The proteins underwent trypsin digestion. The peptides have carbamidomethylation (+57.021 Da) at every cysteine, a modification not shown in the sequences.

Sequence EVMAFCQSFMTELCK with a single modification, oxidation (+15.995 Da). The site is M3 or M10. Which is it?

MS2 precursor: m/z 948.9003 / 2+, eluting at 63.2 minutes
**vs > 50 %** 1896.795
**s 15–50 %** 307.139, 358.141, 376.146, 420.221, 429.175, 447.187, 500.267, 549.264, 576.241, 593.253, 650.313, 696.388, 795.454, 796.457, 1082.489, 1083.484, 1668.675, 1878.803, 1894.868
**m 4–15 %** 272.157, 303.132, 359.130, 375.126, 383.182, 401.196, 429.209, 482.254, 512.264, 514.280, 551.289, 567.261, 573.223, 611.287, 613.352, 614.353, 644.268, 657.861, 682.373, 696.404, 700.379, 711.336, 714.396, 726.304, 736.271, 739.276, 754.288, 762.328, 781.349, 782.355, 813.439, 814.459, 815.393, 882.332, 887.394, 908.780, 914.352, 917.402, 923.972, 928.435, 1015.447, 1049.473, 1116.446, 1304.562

M3, not M10, is consistent with b3 at 376.146, b4 at 447.187 and y8 at 1015.447. The modified residue is M3: EVM(ox)AFCQSFMTELCK.

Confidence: confident
Assignments:
307.14,y2
420.22,y3
549.26,y4
650.31,y5
781.35,y6
928.44,y7
1015.45,y8
1668.68,y13
376.15,b3
447.19,b4
754.29,b6
882.33,b7
1116.45,b9
358.14,b3-H2O
429.18,b4-H2O
576.24,b5-H2O
736.27,b6-H2O